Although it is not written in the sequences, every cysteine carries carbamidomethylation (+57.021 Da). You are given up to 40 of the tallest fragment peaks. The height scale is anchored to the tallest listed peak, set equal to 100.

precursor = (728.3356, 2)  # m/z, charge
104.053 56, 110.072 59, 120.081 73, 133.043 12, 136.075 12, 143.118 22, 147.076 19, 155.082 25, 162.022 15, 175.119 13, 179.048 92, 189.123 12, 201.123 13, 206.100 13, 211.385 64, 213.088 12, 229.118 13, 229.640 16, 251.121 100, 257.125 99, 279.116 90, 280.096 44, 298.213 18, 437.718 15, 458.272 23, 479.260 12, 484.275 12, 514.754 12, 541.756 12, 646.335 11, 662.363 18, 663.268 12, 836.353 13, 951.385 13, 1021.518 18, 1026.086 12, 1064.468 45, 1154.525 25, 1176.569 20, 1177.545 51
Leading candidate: MFILDRVEGDTC
Reliability: 99%
Modifications: only the fixed ones | Calculated mass: 1454.6534 Da | Error: +2.2 ppm | Explained intensity: 52% | Observed mass: 1454.657 Da
Fragment ions: 251.121 a2, 179.048 y1, 279.116 b2, 120.081 F immonium, 104.053 M immonium, 1177.545 y10, 1064.468 y9, 280.096 y2, 1176.569 b10, 229.118 LD internal, 201.123 LD-CO internal, 951.385 y8, 836.353 y7, 133.043 C(cam) immonium

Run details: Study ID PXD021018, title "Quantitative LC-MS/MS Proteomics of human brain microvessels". The specimen is from Homo sapiens. Label-free quantitative proteomics of microvessels isolated from human brain samples to measure drug-metabolizing enzymes, transporters and other proteins for use in physiologically based pharmacokinetic models. The samples are individual donor brains. Sample details: material: brain microvessels; extract: tryptic peptides (FASP). Digestion protease: trypsin. Setup: Q Exactive HF, HCD.